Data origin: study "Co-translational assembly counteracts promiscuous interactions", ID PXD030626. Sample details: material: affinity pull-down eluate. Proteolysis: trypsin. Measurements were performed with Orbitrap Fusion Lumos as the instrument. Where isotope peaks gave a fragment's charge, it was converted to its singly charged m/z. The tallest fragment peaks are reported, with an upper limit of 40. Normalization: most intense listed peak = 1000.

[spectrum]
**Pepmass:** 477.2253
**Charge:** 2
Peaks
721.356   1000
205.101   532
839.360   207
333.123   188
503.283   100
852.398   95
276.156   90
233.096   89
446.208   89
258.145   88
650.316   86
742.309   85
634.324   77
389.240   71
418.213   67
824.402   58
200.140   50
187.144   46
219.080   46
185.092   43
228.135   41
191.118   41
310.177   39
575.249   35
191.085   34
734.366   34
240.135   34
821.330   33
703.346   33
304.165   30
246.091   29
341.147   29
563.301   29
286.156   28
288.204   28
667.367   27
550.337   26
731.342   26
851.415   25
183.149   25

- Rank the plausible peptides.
  TMSMNIEK 99%

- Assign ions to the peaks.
  y2 276.156
y3 389.240
y4 503.283
y5 634.324
y6 721.356
y7 852.398
b2 233.096
y2-H2O 258.145
y6-H2O 703.346
a2 205.101
internal MS-CO 191.085
internal NI-CO 200.140
internal MS 219.080
internal NI 228.135
internal MN 246.091
internal SMN 333.123
internal SMNI 446.208

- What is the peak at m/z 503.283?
  The ion y4 gives the peak at m/z 503.283; it corresponds to the last 4 residues (NIEK), charge 1+.

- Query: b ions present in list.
  b2.

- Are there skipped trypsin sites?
  None were missed.